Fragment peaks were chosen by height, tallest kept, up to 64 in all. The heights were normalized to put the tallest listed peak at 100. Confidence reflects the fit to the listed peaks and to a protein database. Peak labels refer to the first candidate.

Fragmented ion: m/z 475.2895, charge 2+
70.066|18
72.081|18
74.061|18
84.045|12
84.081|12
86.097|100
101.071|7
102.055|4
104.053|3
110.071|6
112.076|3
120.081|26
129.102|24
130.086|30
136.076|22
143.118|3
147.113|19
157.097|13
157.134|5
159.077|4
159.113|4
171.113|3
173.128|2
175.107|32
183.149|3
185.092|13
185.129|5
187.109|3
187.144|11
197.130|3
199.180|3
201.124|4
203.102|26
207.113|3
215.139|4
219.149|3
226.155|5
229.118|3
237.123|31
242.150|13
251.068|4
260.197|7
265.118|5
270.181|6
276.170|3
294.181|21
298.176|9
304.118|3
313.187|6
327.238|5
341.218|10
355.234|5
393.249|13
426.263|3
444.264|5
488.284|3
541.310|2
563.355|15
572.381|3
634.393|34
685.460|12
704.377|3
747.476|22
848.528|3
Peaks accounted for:
147.11  y1 +K
260.20  y2 +L
572.38  y5 +QAL
685.46  y6 +L
848.53  y7 +Y
265.12  b2 +TY
129.10  y1-H2O
130.09  y1-NH3
74.06  a1
237.12  a2
313.19  int. LQA
84.05  Q-NH3 immonium
84.08  K-NH3 immonium
86.10  L/I immonium
101.07  Q immonium
136.08  Y immonium
Rank 1: TYLQALLK (prob. 0.98)
Mods: none | Molecular formula: C45H76N10O12 | Precursor mass error: +0.0 ppm | Intensity explained: 43% | Cleavages seen: 5 of 7 | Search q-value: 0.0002 | Observed mass: 948.564 Da | Order not fixed by the main ion series: Q4-L6

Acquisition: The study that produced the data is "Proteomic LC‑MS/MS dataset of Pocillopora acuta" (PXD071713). Biological source: Pocillopora acuta. Protease for the digest: trypsin. These are HCD spectra acquired on Q Exactive HF.